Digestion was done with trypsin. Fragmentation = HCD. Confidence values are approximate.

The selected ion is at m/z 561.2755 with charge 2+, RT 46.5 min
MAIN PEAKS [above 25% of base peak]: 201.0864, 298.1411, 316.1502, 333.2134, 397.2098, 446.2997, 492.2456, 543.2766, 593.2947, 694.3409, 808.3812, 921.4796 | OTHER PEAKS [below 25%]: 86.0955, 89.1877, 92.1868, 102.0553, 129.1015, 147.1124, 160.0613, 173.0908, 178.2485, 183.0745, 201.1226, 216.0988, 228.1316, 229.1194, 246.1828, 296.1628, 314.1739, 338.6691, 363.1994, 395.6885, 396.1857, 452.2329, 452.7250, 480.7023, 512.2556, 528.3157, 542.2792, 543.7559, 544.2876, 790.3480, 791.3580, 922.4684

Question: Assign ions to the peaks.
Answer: 363.1994 y3 +TSR; 492.2456 y4 +E; 593.2947 y5 +T; 694.3409 y6 +T; 808.3812 y7 +N; 921.4796 y8 +L; 201.0864 b2 +EA; 314.1739 b3 +L; 338.6691 y6-H2O++; 791.3580 y7-NH3; 395.6885 y7-H2O++; 396.1857 y7-NH3++; 452.2329 y8-H2O++; 452.7250 y8-NH3++; 183.0745 b2-H2O; 296.1628 b3-H2O; 102.0553 a1; 173.0908 a2; 216.0988 int. NT; 86.0955 L/I immonium

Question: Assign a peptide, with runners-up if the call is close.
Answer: EALNTTETSR (confident, 99%)